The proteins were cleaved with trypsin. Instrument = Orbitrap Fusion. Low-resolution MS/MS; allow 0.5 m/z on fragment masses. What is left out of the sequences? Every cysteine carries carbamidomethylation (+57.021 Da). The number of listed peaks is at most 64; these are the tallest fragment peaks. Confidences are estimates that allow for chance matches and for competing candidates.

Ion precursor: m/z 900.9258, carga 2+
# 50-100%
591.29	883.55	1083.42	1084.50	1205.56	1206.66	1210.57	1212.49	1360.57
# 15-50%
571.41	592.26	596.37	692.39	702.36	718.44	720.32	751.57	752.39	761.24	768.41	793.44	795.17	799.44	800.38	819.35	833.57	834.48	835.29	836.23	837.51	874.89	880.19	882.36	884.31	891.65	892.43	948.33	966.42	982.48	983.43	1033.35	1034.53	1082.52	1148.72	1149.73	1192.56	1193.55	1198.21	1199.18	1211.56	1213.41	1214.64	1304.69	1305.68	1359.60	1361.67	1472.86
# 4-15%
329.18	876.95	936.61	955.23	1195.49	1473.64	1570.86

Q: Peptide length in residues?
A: A total of 15 residues.

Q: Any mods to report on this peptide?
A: No, none to report.

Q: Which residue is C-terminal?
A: R, arginine.

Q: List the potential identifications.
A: SQILFETFDEPFDGR [99%]

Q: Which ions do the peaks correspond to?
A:
- 329.18: b3
- 571.41: b5-H2O
- 591.29: y5
- 592.26: y5 isotope
- 702.36: y6-H2O
- 718.44: b6
- 720.32: y6
- 793.44: y13++
- 819.35: b7
- 835.29: y7
- 836.23: y7 isotope
- 966.42: b8
- 982.48: y8
- 983.43: y8 isotope
- 1083.42: y9
- 1192.56: b10-H2O
- 1195.49: y10-NH3
- 1210.57: b10
- 1211.56: b10 isotope
- 1212.49: y10
- 1213.41: y10 isotope
- 1359.60: y11